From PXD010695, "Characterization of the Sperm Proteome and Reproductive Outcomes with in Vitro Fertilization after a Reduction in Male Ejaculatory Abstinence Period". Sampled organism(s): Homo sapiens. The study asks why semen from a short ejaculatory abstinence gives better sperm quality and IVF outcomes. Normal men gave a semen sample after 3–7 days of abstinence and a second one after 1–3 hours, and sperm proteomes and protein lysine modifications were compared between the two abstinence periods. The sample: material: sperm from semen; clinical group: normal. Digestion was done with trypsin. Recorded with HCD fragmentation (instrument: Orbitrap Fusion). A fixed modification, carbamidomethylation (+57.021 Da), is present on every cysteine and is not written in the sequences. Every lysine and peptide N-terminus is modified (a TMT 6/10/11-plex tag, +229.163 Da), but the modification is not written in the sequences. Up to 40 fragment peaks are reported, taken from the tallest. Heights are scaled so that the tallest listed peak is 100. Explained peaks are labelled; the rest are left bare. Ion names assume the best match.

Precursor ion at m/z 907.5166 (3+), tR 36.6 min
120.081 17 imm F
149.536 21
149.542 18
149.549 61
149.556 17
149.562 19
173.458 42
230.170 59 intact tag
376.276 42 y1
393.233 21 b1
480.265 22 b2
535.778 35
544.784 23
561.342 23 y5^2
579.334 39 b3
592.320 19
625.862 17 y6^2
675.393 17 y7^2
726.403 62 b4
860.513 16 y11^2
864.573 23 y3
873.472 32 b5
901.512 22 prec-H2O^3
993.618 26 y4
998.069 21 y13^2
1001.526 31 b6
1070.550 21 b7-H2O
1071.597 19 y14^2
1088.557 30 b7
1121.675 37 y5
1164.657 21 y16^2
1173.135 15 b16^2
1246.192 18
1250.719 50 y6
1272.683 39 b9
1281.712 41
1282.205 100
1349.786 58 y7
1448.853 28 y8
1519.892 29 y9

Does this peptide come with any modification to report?
None.

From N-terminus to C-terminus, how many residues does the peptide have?
17 residues.

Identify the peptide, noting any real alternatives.
YSVFFQSLAVVEQEMKK
Certainty: confident, 99%

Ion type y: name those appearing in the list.
y1, y3, y4, y5, y6, y7, y8, y9, y11, y13, y14 and y16.

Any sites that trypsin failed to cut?
1 missed: after K16.

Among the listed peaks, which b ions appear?
b1, b2, b3, b4, b5, b6, b7, b9 and b16.